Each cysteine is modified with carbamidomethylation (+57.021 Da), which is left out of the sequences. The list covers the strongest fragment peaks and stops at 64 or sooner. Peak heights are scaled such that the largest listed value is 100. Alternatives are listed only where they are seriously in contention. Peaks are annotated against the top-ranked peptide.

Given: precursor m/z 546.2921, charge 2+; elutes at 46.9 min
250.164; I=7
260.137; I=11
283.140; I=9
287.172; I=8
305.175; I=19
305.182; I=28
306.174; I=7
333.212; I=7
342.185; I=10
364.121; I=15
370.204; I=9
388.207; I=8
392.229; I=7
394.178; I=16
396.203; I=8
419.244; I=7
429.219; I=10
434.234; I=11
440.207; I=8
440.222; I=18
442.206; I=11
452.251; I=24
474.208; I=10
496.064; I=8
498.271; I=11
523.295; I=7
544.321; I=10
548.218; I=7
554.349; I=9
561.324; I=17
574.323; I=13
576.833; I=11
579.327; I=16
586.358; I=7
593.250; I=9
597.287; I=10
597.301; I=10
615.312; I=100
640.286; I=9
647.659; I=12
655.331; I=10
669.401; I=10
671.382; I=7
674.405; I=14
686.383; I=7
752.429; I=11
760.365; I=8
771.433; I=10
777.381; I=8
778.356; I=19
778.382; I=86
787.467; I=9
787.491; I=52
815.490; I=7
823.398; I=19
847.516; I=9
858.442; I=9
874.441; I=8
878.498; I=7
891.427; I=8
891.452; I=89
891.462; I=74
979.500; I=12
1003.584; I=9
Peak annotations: 305.182 y3 +TGK, 452.251 y4 +F, 615.312 y5 +Y, 778.382 y6 +Y, 891.462 y7 +L, 287.172 y3-H2O, 597.301 y5-H2O, 760.365 y6-H2O, 874.441 y7-NH3
Best match: SILYYFTGK
Match probability: 0.99
Modified residues: none
Formula: C54H78N10O14
Explained intensity: 33%
Bonds covered: 5 of 8
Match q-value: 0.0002

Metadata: In terms of species, the sample is from Chryseobacterium nematophagum. Conditions of this sample: material: culture supernatant (secreted proteins); genotype: wild type; time: overnight culture; extract: TCA precipitation. Proteins were proteolysed with trypsin. Mass spectrometer: timsTOF HT.